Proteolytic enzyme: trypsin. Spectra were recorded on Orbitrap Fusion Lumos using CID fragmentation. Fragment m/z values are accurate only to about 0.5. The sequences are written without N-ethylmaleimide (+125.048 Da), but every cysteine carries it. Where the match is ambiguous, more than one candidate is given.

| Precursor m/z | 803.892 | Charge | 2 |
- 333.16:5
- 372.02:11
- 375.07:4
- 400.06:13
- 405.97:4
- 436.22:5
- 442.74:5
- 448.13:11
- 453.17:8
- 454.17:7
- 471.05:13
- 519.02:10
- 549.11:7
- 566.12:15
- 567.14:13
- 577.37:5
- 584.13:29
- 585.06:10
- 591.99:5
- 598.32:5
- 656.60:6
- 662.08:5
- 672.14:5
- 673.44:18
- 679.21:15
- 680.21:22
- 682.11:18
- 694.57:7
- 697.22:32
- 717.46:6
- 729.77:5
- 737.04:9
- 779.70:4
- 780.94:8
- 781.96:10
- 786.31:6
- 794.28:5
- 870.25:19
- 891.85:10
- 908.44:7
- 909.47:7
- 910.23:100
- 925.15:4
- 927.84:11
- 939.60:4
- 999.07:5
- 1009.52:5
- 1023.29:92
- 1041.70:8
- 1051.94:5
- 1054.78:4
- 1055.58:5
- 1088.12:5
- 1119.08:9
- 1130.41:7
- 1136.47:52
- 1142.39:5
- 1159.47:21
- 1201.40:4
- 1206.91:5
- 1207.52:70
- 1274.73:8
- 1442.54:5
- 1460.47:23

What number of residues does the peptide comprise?
The peptide has 14 residues.

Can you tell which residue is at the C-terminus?
Lysine, written K.

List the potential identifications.
TANIALICYADGEK
Chance of being right: 99%
Competing matches: n/a

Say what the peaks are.
333.16 [y3 +GEK], 448.13 [y4 +D], 519.02 [y5 +A], 682.11 [y6 +Y], 910.23 [y7 +C], 1023.29 [y8 +I], 1136.47 [y9 +L], 1207.52 [y10 +A], 400.06 [b4], 471.05 [b5 +A], 584.13 [b6 +L], 697.22 [b7 +I], 925.15 [b8 +C], 1159.47 [b10 +YA], 1460.47 [b13 +DGE], 453.17 [b5-H2O], 566.12 [b6-H2O], 679.21 [b7-H2O], 680.21 [b7-NH3], 908.44 [b8-NH3], 1142.39 [b10-NH3], 1442.54 [b13-H2O], 372.02 [a4], 585.06 [b6 isotope]

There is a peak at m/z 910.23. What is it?
m/z 910.23 is y7: the last 7 residues (CYADGEK), charge 1+.

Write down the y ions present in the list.
y3, y4, y5, y6, y7, y8, y9 and y10.